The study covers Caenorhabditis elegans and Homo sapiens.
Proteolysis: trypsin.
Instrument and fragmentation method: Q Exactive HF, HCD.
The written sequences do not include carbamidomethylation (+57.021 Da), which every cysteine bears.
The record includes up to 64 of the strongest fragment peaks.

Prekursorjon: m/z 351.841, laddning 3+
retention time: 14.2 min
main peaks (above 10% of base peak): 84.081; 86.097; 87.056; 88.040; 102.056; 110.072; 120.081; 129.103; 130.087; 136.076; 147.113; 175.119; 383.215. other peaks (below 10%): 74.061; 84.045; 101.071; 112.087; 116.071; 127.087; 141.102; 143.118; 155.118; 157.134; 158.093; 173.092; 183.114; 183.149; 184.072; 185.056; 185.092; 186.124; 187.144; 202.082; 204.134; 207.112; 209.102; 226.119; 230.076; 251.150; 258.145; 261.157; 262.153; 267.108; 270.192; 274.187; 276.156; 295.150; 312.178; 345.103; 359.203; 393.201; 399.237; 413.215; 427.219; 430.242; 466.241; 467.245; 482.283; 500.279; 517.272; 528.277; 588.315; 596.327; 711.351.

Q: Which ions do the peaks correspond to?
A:
immonium L/I: 86.097
immonium N: 87.056
immonium D: 88.040
immonium H: 110.072
immonium R-NH3: 112.087
y1-NH3: 158.093
y1: 175.119
y2-NH3: 295.150
y2: 312.178
internal NDD: 345.103
y3: 383.215
y4: 482.283
y5: 596.327
y6: 711.351

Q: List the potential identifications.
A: INDDNVAHR
Assignment confidence: 99%

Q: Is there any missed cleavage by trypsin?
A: No, none.

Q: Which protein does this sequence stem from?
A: Alpha-mannosidase (aman-2, Q2PJ74, Caenorhabditis elegans), residues 408 to 416.

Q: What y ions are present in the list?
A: y1, y2, y3, y4, y5 and y6.